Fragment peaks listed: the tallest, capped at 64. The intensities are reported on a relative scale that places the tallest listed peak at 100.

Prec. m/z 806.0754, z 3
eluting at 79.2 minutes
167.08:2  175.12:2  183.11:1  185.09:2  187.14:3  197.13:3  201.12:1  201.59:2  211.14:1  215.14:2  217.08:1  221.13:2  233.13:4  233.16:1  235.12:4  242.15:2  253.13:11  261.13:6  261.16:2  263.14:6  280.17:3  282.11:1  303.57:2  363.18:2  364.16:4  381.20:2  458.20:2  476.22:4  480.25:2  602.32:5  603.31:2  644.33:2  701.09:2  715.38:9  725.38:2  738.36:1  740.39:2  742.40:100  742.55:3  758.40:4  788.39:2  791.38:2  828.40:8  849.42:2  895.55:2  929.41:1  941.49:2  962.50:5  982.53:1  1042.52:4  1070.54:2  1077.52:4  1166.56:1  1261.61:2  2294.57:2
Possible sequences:
1) M[+15.9949]LSQPYLLDPSITLGQYVQPH [0.99]
Mods: oxidation on M1 | Formula: C110H170N26O33S | Theoretical neutral mass: 2415.2144 Da | Error: -4.2 ppm | Bond coverage: 10 of 20 | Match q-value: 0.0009 | Protein's organism: Bos taurus | Measured neutral mass: 2415.204 Da | Peptide ends: one end was not made by the enzyme
Fragment matches: 197.13 (b2-CH4SO), 233.13 (a2), 235.12 (y2-H2O), 253.13 (y2), 261.13 (b2), 363.18 (y3-H2O), 364.16 (y3-NH3), 458.20 (b4-H2O), 476.22 (b4), 480.25 (y4), 602.32 (internal PYLLD), 828.40 (y7), 849.42 (b7), 962.50 (b8), 1042.52 (y9), 1077.52 (b9), 1261.61 (b11)

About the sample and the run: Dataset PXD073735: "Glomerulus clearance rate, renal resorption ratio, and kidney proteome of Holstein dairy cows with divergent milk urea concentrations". Organism: Bos taurus. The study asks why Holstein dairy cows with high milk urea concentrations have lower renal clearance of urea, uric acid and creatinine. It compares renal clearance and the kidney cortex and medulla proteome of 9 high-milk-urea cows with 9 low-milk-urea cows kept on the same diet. Experimental condition: strain: German Holstein; material: kidney cortex and medulla; medium: total mixed ration, 15% crude protein. Protease for the digest: trypsin. Acquired on Q Exactive HF.